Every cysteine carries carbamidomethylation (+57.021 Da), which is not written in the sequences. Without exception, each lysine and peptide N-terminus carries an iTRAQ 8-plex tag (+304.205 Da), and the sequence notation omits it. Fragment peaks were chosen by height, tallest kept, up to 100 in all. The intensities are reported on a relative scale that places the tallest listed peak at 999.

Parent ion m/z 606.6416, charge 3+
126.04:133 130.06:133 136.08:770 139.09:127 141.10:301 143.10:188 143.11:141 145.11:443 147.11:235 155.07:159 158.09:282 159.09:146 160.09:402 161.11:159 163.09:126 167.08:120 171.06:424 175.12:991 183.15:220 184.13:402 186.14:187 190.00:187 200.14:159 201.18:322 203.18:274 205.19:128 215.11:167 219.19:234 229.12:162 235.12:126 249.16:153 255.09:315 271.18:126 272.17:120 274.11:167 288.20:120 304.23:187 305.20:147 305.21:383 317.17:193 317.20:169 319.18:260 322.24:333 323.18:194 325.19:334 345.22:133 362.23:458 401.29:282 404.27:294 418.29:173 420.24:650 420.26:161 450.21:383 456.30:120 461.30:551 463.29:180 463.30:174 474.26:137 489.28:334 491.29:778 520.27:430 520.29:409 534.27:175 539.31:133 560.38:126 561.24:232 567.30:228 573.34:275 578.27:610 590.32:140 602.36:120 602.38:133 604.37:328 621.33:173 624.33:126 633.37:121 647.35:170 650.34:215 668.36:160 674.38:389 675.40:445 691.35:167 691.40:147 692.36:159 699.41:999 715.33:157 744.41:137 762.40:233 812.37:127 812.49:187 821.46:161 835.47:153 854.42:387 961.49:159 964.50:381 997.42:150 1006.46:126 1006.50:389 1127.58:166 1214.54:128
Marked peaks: 175.12 is y1 +R | 319.18 is y3 +SG | 160.09 is y3++ | 450.21 is y4 +M | 578.27 is y5 +Q | 691.35 is y6 +I | 854.42 is y7 +Y | 1214.54 is y11 | 491.29 is b1 +W | 604.37 is b2 +I | 691.40 is b3 +S | 835.47 is b5 +SG | 964.50 is b6 +E | 1127.58 is b7 +Y | 158.09 is y1-NH3 | 215.11 is y2-NH3 | 561.24 is y5-NH3 | 463.30 is a1 | 136.08 is immonium Y | 159.09 is immonium W
Peptide call: WISSGEYIQMSGR 0.99
Formula: C73[13C]7H124N21[15N]O24S; Matched intensity: 28%; Cleavages seen: 10 of 12; Observed mass: 1816.903 Da; Stretches of unproven order: S4-G5, S11-G12

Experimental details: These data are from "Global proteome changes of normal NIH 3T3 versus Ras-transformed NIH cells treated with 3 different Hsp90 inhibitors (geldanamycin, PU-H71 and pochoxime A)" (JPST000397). Biological source: Mus musculus. Sample conditions: material: cultured fibroblast cells; time: 24 h treatment; medium: DMEM with 10% fetal bovine serum; mixed in run: normal NIH-3T3 and Ras-transformed NIH-3T3 cells treated with vehicle (DMSO), geldanamycin, PU-H71 or pochoxime A. Enzymatic digestion was performed using trypsin. Tandem mass spectra were obtained on TripleTOF 5600.